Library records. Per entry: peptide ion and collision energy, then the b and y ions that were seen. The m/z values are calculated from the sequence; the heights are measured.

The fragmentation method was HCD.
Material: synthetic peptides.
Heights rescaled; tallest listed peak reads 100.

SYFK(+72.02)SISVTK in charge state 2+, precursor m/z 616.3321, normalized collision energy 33
147.113, 72 = y1;
248.160, 28 = y2;
251.103, 100 = b2;
347.229, 26 = y3;
398.171, 35 = b3;
434.261, 25 = y4;
547.345, 17 = y5;
634.377, 37 = y6;
834.493, 16 = y7;
981.562, 14 = y8

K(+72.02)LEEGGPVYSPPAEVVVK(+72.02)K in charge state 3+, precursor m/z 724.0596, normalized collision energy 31
147.113, 28 = y1;
314.207, 43 = b2;
315.161, 7 = b5++;
347.229, 19 = y2;
392.198, 8 = b7++;
446.297, 9 = y3;
471.287, 30 = y8++;
519.813, 100 = y9++;
523.264, 34 = b9++;
545.366, 6 = y4;
563.329, 7 = y10++;
566.780, 2 = b10++;
629.314, 2 = b5;
644.434, 6 = y5;
686.336, 25 = b6;
699.351, 8 = b13++;
771.432, 6 = y14++;
773.477, 4 = y6;
844.514, 4 = y7;
864.464, 8 = y16++;
882.457, 21 = b8;
941.567, 52 = y8;
1038.619, 41 = y9;
1125.651, 9 = y10;
1132.552, 7 = b10;
1288.715, 7 = y11

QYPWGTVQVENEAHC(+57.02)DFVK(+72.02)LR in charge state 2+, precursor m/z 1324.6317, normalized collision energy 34
175.119, 76 = y1;
288.203, 33 = y2;
292.129, 18 = b2;
389.182, 26 = b3;
488.319, 43 = y3;
587.388, 19 = y4;
734.456, 100 = y5;
849.483, 17 = y6

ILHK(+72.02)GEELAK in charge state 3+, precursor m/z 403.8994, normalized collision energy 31
147.113, 64 = y1;
218.150, 21 = y2;
227.175, 2 = b2;
282.679, 4 = b4++;
311.190, 9 = b5++;
331.234, 20 = y3;
364.234, 5 = b3;
423.732, 12 = y7++;
440.232, 16 = b7++;
460.277, 14 = y4;
492.261, 49 = y8++;
548.803, 100 = y9++;
564.350, 2 = b4;
589.319, 4 = y5;
646.341, 37 = y6;
750.414, 9 = b6;
846.457, 48 = y7;
879.457, 18 = b7

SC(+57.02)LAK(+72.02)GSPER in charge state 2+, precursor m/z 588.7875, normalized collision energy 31
175.119, 34 = y1;
304.162, 3 = y2;
361.154, 1 = b3;
373.196, 7 = y6++;
401.214, 17 = y3;
408.714, 5 = y7++;
465.256, 5 = y8++;
488.246, 12 = y4;
501.732, 1 = b9++;
545.268, 100 = y5;
689.329, 5 = b6;
745.384, 60 = y6;
816.421, 91 = y7;
929.505, 64 = y8

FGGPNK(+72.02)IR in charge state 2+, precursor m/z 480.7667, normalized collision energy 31
175.119, 92 = y1;
205.097, 47 = b2;
262.119, 9 = b3;
288.203, 37 = y2;
301.685, 2 = y4++;
350.211, 71 = y5++;
378.722, 30 = y6++;
407.233, 1 = y7++;
473.214, 6 = b5;
488.319, 21 = y3;
602.362, 48 = y4;
673.330, 3 = b6;
699.415, 27 = y5;
756.436, 42 = y6;
813.458, 100 = y7

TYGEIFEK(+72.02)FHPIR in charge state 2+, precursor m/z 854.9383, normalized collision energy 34
175.119, 26 = y1;
265.118, 29 = b2;
288.203, 7 = y2;
322.140, 23 = b3;
385.256, 64 = y3;
435.253, 2 = y6++;
451.182, 22 = b4;
499.775, 2 = y7++;
522.315, 31 = y4;
564.266, 3 = b5;
573.309, 4 = y8++;
629.851, 5 = y9++;
669.383, 28 = y5;
711.335, 2 = b6;
711.340, 2 = b11++;
722.883, 9 = y11++;
840.377, 2 = b7;
869.499, 35 = y6;
998.542, 44 = y7;
1145.610, 100 = y8;
1258.694, 45 = y9;
1324.621, 9 = b10;
1387.737, 10 = y10;
1444.758, 58 = y11

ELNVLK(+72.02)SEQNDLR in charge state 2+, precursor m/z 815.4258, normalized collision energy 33
175.119, 42 = y1;
243.134, 14 = b2;
288.203, 42 = y2;
357.177, 37 = b3;
403.230, 4 = y3;
456.245, 14 = b4;
517.273, 5 = y4;
569.329, 4 = b5;
645.331, 9 = y5;
774.374, 16 = y6;
861.406, 77 = y7;
1061.522, 69 = y8;
1174.606, 100 = y9;
1273.675, 15 = y10;
1387.718, 7 = y11

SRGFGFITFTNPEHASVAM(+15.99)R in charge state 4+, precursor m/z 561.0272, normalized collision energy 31
175.119, 35 = y1;
263.134, 2 = y7+++;
290.150, 1 = y5++;
301.162, 6 = b3;
322.154, 2 = y2;
325.668, 3 = y6++;
338.499, 4 = y9+++;
383.206, 4 = b7++;
393.191, 7 = y3;
394.198, 11 = y7++;
410.196, 2 = y11+++;
433.730, 3 = b8++;
448.230, 7 = b4;
458.719, 1 = y8++;
459.219, 6 = y12+++;
505.252, 5 = b5;
507.245, 48 = y9++;
564.267, 15 = y10++;
579.292, 11 = y5;
614.791, 29 = y11++;
650.329, 13 = y6;
652.320, 100 = b6;
688.325, 21 = y12++;
727.857, 12 = b13++;
738.849, 25 = y13++;
765.404, 23 = b7;
787.388, 11 = y7;
795.391, 7 = y14++;
866.452, 13 = b8;
875.421, 3 = b16++;
916.431, 6 = y8;
1013.483, 21 = y9;
1127.526, 2 = y10;
1228.611, 1 = b11

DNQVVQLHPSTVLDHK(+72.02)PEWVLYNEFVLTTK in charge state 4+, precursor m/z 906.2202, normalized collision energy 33
147.113, 42 = y1;
230.077, 60 = b2;
248.160, 16 = y2;
349.208, 51 = y3;
358.136, 79 = b3;
457.204, 43 = b4;
462.292, 49 = y4;
561.361, 28 = y5;
614.335, 17 = y10++;
708.429, 31 = y6;
799.073, 10 = b20+++;
821.430, 42 = y13++;
837.472, 31 = y7;
842.426, 10 = b15++;
934.474, 43 = b8;
942.484, 48 = b16++;
942.488, 48 = y23+++;
951.515, 93 = y8;
970.014, 29 = y15++;
1055.532, 49 = b18++;
1055.892, 12 = y26+++;
1114.578, 100 = y9;
1148.572, 35 = b19++;
1198.106, 41 = b20++;
1219.607, 13 = b11;
1227.662, 74 = y10;
1254.648, 18 = b21++;
1326.730, 33 = y11;
1336.179, 17 = b22++;
1344.700, 52 = y22++;
1683.845, 13 = b15;
1738.905, 43 = y14

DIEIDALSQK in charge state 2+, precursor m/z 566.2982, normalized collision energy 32
147.113, 100 = y1;
229.118, 99 = b2;
275.171, 14 = y2;
331.179, 3 = y6++;
358.161, 44 = b3;
362.203, 42 = y3;
471.245, 34 = b4;
475.287, 14 = y4;
546.325, 36 = y5;
657.309, 10 = b6;
661.352, 50 = y6;
774.436, 53 = y7;
857.425, 1 = b8;
903.478, 87 = y8;
985.484, 7 = b9